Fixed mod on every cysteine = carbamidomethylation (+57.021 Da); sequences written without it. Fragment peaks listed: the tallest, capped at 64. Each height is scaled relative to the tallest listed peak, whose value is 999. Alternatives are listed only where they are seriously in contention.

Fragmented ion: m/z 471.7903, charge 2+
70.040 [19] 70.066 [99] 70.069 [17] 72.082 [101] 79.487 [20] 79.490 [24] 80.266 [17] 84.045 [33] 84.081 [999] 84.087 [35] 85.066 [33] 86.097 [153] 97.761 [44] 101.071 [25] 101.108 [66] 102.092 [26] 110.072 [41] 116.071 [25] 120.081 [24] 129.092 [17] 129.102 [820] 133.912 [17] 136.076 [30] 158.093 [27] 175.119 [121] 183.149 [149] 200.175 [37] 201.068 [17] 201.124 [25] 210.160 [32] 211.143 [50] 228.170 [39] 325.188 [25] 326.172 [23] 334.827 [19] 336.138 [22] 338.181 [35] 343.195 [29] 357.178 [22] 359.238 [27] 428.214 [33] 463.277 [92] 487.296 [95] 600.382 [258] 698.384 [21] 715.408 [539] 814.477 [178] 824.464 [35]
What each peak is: y1 175.119 | y3 359.238 | y4 487.296 | y5 600.382 | y6 715.408 | y7 814.477 | b2 228.170 | b3 343.195 | y1-NH3 158.093 | y6-NH3 698.384 | b2-H2O 210.160 | b2-NH3 211.143 | b3-H2O 325.188 | b3-NH3 326.172 | a1 101.108 | a2 200.175 | prec-NH3^2 463.277 | int DIQ 357.178 | int DIQA 428.214 | Imm-V 72.082 | Imm-Q-NH3 84.045 | Imm-K-NH3 84.081 | Imm-L/I 86.097 | Imm-Q 101.071
Sequence: KVDIQALR - 0.99
Modified residues: none
Error: +0.2 ppm
Cleavages seen: 6 of 7
Protein's organism: Homo sapiens

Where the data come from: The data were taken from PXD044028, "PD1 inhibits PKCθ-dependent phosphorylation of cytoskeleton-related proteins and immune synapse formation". The analysed material came from Homo sapiens. Sample details: material: primary CD4 T cells; extract: anti-PKCθ immunoprecipitation. enzyme=trypsin.